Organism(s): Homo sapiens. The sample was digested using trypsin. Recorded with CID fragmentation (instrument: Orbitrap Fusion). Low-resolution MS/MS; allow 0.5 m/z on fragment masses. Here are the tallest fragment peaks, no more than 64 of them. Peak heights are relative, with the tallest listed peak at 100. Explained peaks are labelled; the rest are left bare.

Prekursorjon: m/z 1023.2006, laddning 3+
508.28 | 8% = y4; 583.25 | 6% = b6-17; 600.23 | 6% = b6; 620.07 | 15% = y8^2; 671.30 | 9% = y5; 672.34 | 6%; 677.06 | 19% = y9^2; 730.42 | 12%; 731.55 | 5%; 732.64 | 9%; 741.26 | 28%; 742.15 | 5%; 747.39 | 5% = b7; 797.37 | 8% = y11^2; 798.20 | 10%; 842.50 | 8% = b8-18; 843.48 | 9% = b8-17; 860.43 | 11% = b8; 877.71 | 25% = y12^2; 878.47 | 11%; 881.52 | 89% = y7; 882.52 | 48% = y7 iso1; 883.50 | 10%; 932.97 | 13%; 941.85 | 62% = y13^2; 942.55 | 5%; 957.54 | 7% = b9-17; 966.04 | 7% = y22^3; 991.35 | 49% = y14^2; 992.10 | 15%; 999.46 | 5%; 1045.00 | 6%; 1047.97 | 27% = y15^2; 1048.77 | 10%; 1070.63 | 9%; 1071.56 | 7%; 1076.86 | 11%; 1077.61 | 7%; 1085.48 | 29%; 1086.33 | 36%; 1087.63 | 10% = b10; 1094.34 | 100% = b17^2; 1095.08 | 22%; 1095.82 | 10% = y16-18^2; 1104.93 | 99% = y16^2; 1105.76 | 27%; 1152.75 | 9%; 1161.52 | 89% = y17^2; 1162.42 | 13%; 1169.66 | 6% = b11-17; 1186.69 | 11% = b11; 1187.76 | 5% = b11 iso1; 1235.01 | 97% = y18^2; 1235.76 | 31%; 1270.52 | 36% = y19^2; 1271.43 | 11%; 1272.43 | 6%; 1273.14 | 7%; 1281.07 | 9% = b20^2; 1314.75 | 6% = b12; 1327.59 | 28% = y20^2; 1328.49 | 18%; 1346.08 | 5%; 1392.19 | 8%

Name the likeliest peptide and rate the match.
{"GDLENAFLNLVQC[+57.0215]IQNK[+229.1629]PLYFADR": "99%"}

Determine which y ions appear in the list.
y4, y5, y7, y8, y9, y11, y12, y13, y14, y15, y16, y17, y18, y19, y20 and y22.

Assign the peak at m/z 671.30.
m/z 671.30 is identified as y5, representing the last 5 residues (YFADR), charge 1+.

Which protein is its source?
Annexin A2 (ANXA2, P07355), residues 250 to 273.

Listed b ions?
b6, b7, b8, b10, b11, b12, b17 and b20.